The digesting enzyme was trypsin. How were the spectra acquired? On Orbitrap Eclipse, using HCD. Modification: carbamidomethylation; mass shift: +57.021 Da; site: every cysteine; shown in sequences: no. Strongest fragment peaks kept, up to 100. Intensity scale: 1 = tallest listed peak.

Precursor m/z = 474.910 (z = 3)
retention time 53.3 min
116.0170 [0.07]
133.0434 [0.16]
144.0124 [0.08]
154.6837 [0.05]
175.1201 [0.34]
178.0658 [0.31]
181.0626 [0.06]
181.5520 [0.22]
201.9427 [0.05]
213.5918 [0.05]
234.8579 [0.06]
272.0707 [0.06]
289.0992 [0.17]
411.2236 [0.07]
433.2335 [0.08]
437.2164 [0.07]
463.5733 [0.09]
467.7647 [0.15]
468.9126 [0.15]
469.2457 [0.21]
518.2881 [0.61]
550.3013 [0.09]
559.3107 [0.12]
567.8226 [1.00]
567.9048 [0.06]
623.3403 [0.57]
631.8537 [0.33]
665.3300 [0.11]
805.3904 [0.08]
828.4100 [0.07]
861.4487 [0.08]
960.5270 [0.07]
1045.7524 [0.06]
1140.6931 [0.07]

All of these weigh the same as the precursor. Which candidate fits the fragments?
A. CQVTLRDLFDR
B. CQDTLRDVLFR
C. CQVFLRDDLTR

Answer: A (CQVTLRDLFDR).

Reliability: 99%
Ions assigned: 175.1201 is y1, 437.2164 is y3, 550.3013 is y4, 665.3300 is y5, 411.2236 is y6++, 467.7647 is y7++, 518.2881 is y8++, 567.8226 is y9++, 631.8537 is y10++, 289.0992 is b2, 559.3107 is y9-NH3++, 623.3403 is y10-NH3++, 272.0707 is b2-NH3, 133.0434 is a1, 468.9126 is precursor-H2O+++, 469.2457 is precursor-NH3+++